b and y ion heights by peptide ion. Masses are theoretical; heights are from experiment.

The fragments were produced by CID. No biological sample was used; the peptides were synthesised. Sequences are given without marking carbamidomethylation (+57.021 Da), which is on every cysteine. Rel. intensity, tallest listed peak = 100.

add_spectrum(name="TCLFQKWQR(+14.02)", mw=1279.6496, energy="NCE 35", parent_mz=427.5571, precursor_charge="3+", mz_values=[510.293, 453.751, 262.086, 590.308, 503.272, 316.187, 317.193, 375.170, 380.217, 631.367, 252.140, 389.699], intensity_values=[100, 23, 12, 11, 8, 3, 3, 3, 3, 2, 1, 1], ion=["y7(2+)", "y6(2+)", "b2", "y8(2+)", "y3", "y4(2+)", "y2", "b3", "y5(2+)", "y4", "y3(2+)", "b6(2+)"])

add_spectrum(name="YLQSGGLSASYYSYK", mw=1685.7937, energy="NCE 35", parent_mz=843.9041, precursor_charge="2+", mz_values=[968.436, 1282.595, 810.367, 881.404, 1195.563, 1138.542, 705.830, 719.372, 560.271, 723.335, 1081.520, 397.208, 1290.600, 1410.654, 405.213, 806.404, 877.441, 549.267, 762.372, 277.155, 492.245, 964.473, 1127.537, 1540.695, 606.288, 1377.632, 310.176, 1523.738], intensity_values=[100, 60, 45, 41, 40, 38, 36, 26, 24, 18, 18, 16, 12, 11, 10, 10, 8, 7, 7, 6, 6, 6, 6, 6, 5, 5, 3, 3], ion=["y8", "y12", "y6", "y7", "y11", "y10", "y13(2+)", "b7", "y4", "y5", "y9", "y3", "b12", "y13", "b3", "b8", "b9", "b5", "y14(2+)", "b2", "b4", "b10", "b11", "b14", "b6", "b13", "y2", "y14"])

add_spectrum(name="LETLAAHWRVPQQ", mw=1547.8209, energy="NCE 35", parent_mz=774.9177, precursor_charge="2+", mz_values=[1177.648, 701.883, 813.437, 950.495, 627.357, 372.188, 1021.533, 653.854, 736.399, 1078.579, 1274.700, 922.478, 1092.570, 637.854, 718.376, 471.256, 603.331, 475.751, 546.789, 344.182, 511.270, 599.340, 528.303, 539.793, 1306.702, 1402.759, 589.327, 1205.654, 243.134, 275.135], intensity_values=[100, 95, 78, 62, 42, 37, 37, 35, 33, 26, 25, 23, 21, 18, 15, 14, 9, 8, 6, 5, 5, 5, 4, 4, 4, 4, 3, 3, 2, 2], ion=["b10", "b12(2+)", "y6", "y7", "y5", "y3", "y8", "y11(2+)", "b7", "b9", "b11", "b8", "y9", "b11(2+)", "y12(2+)", "y4", "y10(2+)", "y7(2+)", "y9(2+)", "b3", "y8(2+)", "b6", "b5", "b9(2+)", "y11", "b12", "b10(2+)", "y10", "b2", "y2"])

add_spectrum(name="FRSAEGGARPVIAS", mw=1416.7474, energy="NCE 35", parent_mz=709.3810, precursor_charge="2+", mz_values=[656.860, 827.473, 591.289, 1114.585, 466.738, 648.310, 956.516, 621.341, 564.799, 1027.553, 304.177, 486.292, 635.847, 932.470, 557.796, 391.209, 770.452, 353.169, 462.246, 514.280, 515.265, 642.393, 776.369, 414.240], intensity_values=[100, 72, 61, 53, 32, 27, 24, 22, 20, 15, 12, 11, 10, 9, 7, 6, 6, 5, 5, 5, 5, 5, 5, 2], ion=["b13(2+)", "y9", "b5", "y12", "b9(2+)", "b6", "y10", "b12(2+)", "b11(2+)", "y11", "b2", "y5", "y13(2+)", "b9", "y12(2+)", "b3", "y8", "b7(2+)", "b4", "y11(2+)", "b10(2+)", "y6", "b8", "y9(2+)"])

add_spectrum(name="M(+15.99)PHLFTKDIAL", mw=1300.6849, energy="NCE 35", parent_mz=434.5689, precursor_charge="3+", mz_values=[585.802, 382.154, 132.102, 529.306, 550.284, 577.832, 660.393, 495.238, 642.307, 321.657, 493.742, 743.354, 404.234, 203.139, 245.095, 559.345, 372.181, 248.123], intensity_values=[100, 22, 12, 12, 11, 10, 8, 6, 6, 5, 5, 5, 4, 3, 3, 3, 2, 1], ion=["b10(2+)", "b3", "y1", "y9(2+)", "b9(2+)", "y10(2+)", "y6", "b4", "b5", "b5(2+)", "b8(2+)", "b6", "y7(2+)", "y2", "b2", "y5", "b6(2+)", "b4(2+)"])

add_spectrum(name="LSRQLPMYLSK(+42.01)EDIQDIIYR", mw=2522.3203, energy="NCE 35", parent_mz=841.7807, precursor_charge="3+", mz_values=[1093.580, 1037.038, 451.266, 807.436, 1035.547, 1175.112, 679.377, 802.411, 922.982, 1164.589, 338.182, 980.496, 598.367, 963.487, 680.376, 744.898, 1102.608, 858.953, 989.524, 711.367, 767.909, 920.520, 826.460, 1421.727, 564.350, 495.265, 551.807, 667.851, 1189.640, 595.324, 1334.695, 485.283, 1020.030, 582.798, 914.961, 1359.745, 357.224, 1162.109, 1488.788, 1534.811, 404.222, 695.420, 1603.815], intensity_values=[100, 71, 59, 54, 44, 44, 42, 41, 40, 40, 38, 36, 30, 30, 28, 25, 24, 23, 17, 16, 16, 16, 13, 12, 11, 9, 8, 7, 7, 5, 5, 4, 4, 3, 3, 3, 2, 2, 2, 2, 1, 1, 1], ion=["b18(2+)", "b17(2+)", "y3", "y6", "y8", "b19(2+)", "y5", "b13(2+)", "b15(2+)", "y9", "y2", "b16(2+)", "b5", "y15(2+)", "b11(2+)", "b12(2+)", "b9", "b14(2+)", "b8", "y11(2+)", "y12(2+)", "y7", "b7", "y11", "y4", "b8(2+)", "b9(2+)", "y10(2+)", "b10", "b10(2+)", "y10", "b4", "y16(2+)", "y9(2+)", "y14(2+)", "b11", "b3", "y18(2+)", "b12", "y12", "y6(2+)", "b6", "b13"])

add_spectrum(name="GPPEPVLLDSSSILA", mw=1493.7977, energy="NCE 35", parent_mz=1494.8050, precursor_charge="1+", mz_values=[1292.673, 1405.757, 918.493, 803.466, 1179.589, 1092.557, 690.382, 1114.635, 577.319, 1005.525, 1340.731, 1437.784, 692.346, 805.430, 1017.583], intensity_values=[100, 81, 45, 25, 22, 19, 17, 12, 10, 8, 8, 5, 2, 1, 1], ion=["b13", "b14", "b9", "b8", "b12", "b11", "b7", "y11", "y6", "b10", "y13", "y14", "y7", "y8", "y10"])

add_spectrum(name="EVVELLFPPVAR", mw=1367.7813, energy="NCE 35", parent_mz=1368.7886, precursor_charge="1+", mz_values=[912.567, 539.330, 1239.746, 686.398, 570.313, 1140.678, 799.482, 1123.640, 442.277, 457.229, 830.466, 1041.609], intensity_values=[100, 24, 24, 11, 5, 4, 3, 3, 2, 2, 2, 2], ion=["y8", "y5", "y11", "y6", "b5", "y10", "y7", "b10", "y4", "b4", "b7", "y9"])

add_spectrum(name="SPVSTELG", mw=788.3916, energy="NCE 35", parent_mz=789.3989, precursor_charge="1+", mz_values=[714.367, 601.283, 284.160, 371.193, 506.246, 472.240, 318.166, 605.314, 702.367], intensity_values=[100, 62, 8, 7, 7, 6, 3, 2, 1], ion=["b7", "b6", "b3", "b4", "y5", "b5", "y3", "y6", "y7"])